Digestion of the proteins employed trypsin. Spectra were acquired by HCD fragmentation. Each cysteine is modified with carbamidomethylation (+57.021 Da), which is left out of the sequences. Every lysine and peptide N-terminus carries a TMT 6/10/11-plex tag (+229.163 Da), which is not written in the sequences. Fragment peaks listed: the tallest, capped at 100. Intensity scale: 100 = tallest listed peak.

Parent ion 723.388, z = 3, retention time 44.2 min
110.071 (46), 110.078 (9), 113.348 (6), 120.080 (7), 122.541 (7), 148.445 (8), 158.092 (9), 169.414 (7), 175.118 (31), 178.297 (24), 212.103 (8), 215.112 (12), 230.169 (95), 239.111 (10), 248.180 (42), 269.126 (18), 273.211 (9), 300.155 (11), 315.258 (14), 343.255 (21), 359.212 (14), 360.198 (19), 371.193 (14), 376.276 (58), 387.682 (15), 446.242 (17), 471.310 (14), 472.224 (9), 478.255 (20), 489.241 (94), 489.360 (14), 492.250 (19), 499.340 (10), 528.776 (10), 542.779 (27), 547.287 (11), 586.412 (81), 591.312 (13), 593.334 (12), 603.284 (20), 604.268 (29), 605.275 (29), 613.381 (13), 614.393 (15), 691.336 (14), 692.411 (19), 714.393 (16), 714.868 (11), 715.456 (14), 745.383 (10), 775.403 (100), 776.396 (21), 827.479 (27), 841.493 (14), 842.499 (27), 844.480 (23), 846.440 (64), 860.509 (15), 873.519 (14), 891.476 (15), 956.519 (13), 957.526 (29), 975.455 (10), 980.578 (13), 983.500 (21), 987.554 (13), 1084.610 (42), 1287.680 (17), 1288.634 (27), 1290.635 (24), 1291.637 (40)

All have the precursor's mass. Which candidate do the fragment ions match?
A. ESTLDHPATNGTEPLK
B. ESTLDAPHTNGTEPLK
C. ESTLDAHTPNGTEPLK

ESTLDAHTPNGTEPLK, listed as C. Match counts for b and y ions: 11 for A, 12 for B and 17 for C.

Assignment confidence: 0.99
Fragment ions: 376.28 y1, 489.36 y2, 586.41 y3, 715.46 y4, 873.52 y6, 987.55 y7, 1084.61 y8, 593.33 y9++, 359.21 b1, 446.24 b2, 547.29 b3, 775.40 b5, 846.44 b6, 983.50 b7, 492.25 b7++, 542.78 b8++, 591.31 b9++, 269.13 internal PNG, 300.16 internal LDA, 110.07 immonium H, 230.17 intact tag